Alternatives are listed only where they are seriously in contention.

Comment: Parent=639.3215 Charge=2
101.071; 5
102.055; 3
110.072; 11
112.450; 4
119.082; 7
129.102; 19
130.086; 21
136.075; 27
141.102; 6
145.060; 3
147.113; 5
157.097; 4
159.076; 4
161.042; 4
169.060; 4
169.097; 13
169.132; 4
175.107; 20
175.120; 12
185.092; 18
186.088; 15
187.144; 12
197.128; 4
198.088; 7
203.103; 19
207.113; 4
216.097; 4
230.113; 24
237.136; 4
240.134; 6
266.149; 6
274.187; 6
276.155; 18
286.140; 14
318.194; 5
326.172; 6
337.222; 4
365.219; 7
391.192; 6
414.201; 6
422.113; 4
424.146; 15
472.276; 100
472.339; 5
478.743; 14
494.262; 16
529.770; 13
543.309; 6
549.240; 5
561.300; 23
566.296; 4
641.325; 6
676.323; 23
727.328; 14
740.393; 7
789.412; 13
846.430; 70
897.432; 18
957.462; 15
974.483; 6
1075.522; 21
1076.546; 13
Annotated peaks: y1+ +R = 175.12 | y3+ +SE = 391.19 | y5+ +GL = 561.30 | y6+ +D = 676.32 | y7+ +L = 789.41 | y8+ +G = 846.43 | y10+ +TQ = 1075.52 | b2+ +TT = 203.10 | b10+ = 974.48 | y9-H2O++ = 478.74 | b2-H2O+ = 185.09 | b3-H2O+ = 286.14 | b4-H2O+ = 414.20 | b10-NH3+ = 957.46 | a2+ = 175.11 | a3+ = 276.16 | Q immonium = 101.07 | E immonium = 102.06
Interpretation: TTTQGLDGLSER
Confidence: 0.99
Calculated monoisotopic mass: 1276.6259 Da
Precursor error: +2.0 ppm
Share of listed intensity explained: 39%
Bonds covered: 8 of 11
Measured neutral mass: 1276.628 Da
Stretches of unproven order: T3-Q4, G8-L9

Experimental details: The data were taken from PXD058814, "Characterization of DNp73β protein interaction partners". The sample comes from Homo sapiens. Experimental condition: strain: Saos-2; material: cells; extract: co-immunoprecipitate. Proteolysis: trypsin. MS2 spectra: HCD, acquired on Q Exactive HF.